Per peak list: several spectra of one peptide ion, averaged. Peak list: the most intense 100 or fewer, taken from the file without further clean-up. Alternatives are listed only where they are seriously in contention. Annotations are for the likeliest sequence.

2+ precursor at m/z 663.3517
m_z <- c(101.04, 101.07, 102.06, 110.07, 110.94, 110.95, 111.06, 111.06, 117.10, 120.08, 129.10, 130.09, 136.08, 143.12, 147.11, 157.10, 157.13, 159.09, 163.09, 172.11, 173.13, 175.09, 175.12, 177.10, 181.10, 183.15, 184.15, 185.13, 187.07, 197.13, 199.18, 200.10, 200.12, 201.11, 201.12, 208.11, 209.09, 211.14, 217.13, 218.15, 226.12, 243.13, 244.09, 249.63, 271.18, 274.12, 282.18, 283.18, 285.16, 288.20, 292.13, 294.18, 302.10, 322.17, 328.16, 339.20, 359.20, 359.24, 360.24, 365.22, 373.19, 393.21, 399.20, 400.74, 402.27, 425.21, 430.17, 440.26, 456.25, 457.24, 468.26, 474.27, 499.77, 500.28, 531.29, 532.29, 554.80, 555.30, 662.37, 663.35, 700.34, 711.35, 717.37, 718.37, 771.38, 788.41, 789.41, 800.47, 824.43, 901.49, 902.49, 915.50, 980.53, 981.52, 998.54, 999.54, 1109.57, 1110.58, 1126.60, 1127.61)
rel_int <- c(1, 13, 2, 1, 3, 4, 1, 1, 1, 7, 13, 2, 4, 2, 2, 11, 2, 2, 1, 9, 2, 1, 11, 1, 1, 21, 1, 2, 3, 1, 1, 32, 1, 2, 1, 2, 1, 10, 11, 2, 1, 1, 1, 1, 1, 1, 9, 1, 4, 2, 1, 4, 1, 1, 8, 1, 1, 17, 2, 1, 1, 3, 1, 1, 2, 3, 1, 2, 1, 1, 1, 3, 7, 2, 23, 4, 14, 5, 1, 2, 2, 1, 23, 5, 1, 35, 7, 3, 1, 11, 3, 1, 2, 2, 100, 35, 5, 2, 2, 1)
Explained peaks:
175.12	y1+ +R
288.20	y2+ +L
359.24	y3+ +A
474.27	y4+ +D
531.29	y5+ +G
717.37	y6+ +W
788.41	y7+ +A
901.49	y8+ +I
998.54	y9+ +P
499.77	y9++
1126.60	y10+ +Q
101.04	b1+ +[Carbamyl]-G
200.10	b2+ +V
328.16	b3+ +Q
425.21	b4+ +P
271.18	y2-NH3+
457.24	y4-NH3+
700.34	y6-NH3+
771.38	y7-NH3+
980.53	y9-H2O+
981.52	y9-NH3+
1109.57	y10-NH3+
554.80	y10-H2O++
172.11	a2+
663.35	p++
157.13	internal-IA-CO
183.15	internal-PI-CO
185.13	internal-IA
187.07	internal-DA
211.14	internal-PI
226.12	internal-QP
244.09	internal-GDA
282.18	internal-PIA
339.20	internal-QPI
430.17	internal-AWGD
468.26	internal-PIAW
101.07	imm. Q
159.09	imm. W
184.15	internal-PI-CO M+1
201.11	b2+ M+1
283.18	internal-PIA M+1
360.24	y3+ M+1
500.28	y9++ M+1
532.29	y5+ M+1
555.30	y10-H2O++ M+1
718.37	y6+ M+1
789.41	y7+ M+1
902.49	y8+ M+1
999.54	y9+ M+1
1110.58	y10-NH3+ M+1
1127.61	y10+ M+1
Best match: [Carbamyl]-GVQPIAWGDALR [99%]
Modified residues: carbamylation on the N-terminus
Chemical formula: C59H92N18O17
Theoretical neutral mass: 1324.6888 Da
Share of listed intensity explained: 81%

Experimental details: The sample analysed here came from Escherichia coli. MS2 fragmentation method: HCD.